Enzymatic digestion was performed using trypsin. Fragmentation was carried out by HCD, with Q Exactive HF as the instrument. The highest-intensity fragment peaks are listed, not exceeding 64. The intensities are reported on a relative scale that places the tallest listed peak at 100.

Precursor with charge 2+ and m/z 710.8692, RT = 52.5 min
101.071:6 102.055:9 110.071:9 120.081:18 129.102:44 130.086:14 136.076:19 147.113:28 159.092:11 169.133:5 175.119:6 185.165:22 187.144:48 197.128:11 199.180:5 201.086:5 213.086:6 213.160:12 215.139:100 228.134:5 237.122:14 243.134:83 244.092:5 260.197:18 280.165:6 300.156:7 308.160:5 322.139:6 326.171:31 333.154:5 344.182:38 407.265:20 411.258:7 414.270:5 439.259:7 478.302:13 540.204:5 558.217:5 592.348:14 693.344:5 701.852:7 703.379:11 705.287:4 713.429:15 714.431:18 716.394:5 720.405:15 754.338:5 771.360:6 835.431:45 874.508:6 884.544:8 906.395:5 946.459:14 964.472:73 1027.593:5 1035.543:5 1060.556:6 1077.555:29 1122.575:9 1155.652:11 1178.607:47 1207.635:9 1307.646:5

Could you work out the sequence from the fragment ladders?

The 2+ precursor ion, m/z 710.8692, has neutral mass 1419.724 Da.

Here is the y series, read from the C-terminus and starting from water plus a proton (19.018):
y1 147.113: +128.095 = K
y2 260.197: +113.084 = L/I
y3 407.265: +147.068 = F
y4 478.302: +71.037 = A
y5 592.348: +114.046 = N
y6 720.405: +128.057 = Q
y7 835.431: +115.026 = D
y8 964.472: +129.041 = E
y9 1077.555: +113.083 = L/I
y10 1178.607: +101.052 = T
y11 1307.646: +129.039 = tentatively E
Step from the last y ion to MH+: 113.09 = L/I

Start at 1.007 (a proton) and follow the b series from the N-terminus:
b2 243.134: +242.127 = possibly E + L/I, or K + N (order not shown)
b3 344.182: +101.048 = T

These singly charged ions give only part of the sequence: L(129.039 Da)TLEDQNAFLK. Each L may be isoleucine.

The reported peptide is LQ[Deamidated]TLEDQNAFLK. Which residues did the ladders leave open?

Q[Deamidated] accounts for the 129.039 gap (calc. 129.043).
Peptide mass: 1419.725 Da (calculated).

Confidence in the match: near certain, 99%
Identified fragments: {"y1": 147.113, "y2": 260.197, "y3": 407.265, "y4": 478.302, "y5": 592.348, "y6": 720.405, "y7": 835.431, "y8": 964.472, "y9": 1077.555, "y10": 1178.607, "y11": 1307.646, "b2": 243.134, "b3": 344.182, "y1-H2O": 129.102, "y1-NH3": 130.086, "y6-NH3": 703.379, "y8-H2O": 946.459, "b3-H2O": 326.171, "b4-H2O": 439.259, "a2": 215.139, "int(DQ)": 244.092, "int(NAF)": 333.154, "immonium Q": 101.071, "immonium E": 102.055, "immonium F": 120.081}